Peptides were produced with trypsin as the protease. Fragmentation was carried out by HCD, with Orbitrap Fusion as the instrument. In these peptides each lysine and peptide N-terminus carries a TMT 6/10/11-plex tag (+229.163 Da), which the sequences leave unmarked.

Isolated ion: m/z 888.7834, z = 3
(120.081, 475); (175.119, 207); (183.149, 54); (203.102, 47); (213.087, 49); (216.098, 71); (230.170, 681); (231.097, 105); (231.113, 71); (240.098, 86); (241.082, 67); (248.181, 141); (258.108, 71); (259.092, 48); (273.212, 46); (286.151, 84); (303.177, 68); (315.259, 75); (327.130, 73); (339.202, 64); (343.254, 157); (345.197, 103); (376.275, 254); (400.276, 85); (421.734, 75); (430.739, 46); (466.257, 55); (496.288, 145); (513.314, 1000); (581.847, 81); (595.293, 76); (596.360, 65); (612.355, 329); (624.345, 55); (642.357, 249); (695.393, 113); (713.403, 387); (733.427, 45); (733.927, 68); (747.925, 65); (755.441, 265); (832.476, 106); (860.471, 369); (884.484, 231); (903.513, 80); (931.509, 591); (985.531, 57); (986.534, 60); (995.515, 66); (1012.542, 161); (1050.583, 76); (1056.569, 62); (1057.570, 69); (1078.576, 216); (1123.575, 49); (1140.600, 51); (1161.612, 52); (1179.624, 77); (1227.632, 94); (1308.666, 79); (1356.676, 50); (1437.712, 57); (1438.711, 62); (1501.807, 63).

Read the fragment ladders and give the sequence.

The precursor ion (m/z 888.7834, charge 3+) has a neutral mass of 2663.328 Da.

Reading the y ions from the C-terminus, with water plus a proton (19.018) as the start:
y1 175.119: +156.101 = R
y2 303.177: +128.058 = Q
y4 513.314: +210.137 = a gap, perhaps L/I + P
y5 642.357: +129.043 = E
y6 755.441: +113.084 = L/I
y7 884.484: +129.043 = E
y8 1012.542: +128.058 = Q
y9 1140.600: +128.058 = Q
y10 1227.632: +87.032 = S
y11 1356.676: +129.044 = E
The last y ion falls 1307.66 short of MH+, which corresponds to an unread stretch

b-ion ladder, read starting at the N-terminus, from a single proton (1.007):
b1 343.254: +342.247 = L/I with the terminal +229.16
b2 400.276: +57.022 = G
b4 612.355: +212.079 = a gap, perhaps D + P
b5 713.403: +101.048 = T
b6 860.471: +147.068 = F
b7 931.509: +71.038 = A
b8 1078.576: +147.067 = F
b9 1179.624: +101.048 = T
b10 1308.666: +129.042 = E
b11 1437.712: +129.046 = E

So far the sequence reads LG<gap 212.079>TFAFTEESQQELE<gap 210.137>QR, with masses in place of the unread parts. L stands for leucine or isoleucine, which have the same mass.

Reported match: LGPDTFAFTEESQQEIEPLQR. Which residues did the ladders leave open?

PD accounts for the 212.079 gap (calc. 212.080).
PL accounts for the 210.137 gap (calc. 210.137).
Calculated mass 2663.328 Da; observed 2663.328 Da.

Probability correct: 0.99
Fragment ions: immonium F at 120.081, y1 at 175.119, internal TE-CO at 203.102, internal PD at 213.087, internal SQ at 216.098, tag ion at 230.170, internal TE at 231.097, internal QE-H2O at 240.098, internal EE-H2O at 241.082, internal QE at 258.108, internal EE at 259.092, y2-NH3 at 286.151, y2 at 303.177, a1 at 315.259, internal PLQ at 339.202, b1 at 343.254, b2 at 400.276, y4-NH3 at 496.288, y4 at 513.314, b4 at 612.355, y5-H2O at 624.345, y5 at 642.357, b5-H2O at 695.393, b5 at 713.403, y6 at 755.441, a6 at 832.476, b6 at 860.471, y7 at 884.484, a7 at 903.513, b7 at 931.509, y8-NH3 at 995.515, y8 at 1012.542, a8 at 1050.583, b8 at 1078.576, y9-NH3 at 1123.575, y9 at 1140.600, b9-H2O at 1161.612, b9 at 1179.624, y10 at 1227.632, b10 at 1308.666, y11 at 1356.676, b11 at 1437.712, b11 13C at 1438.711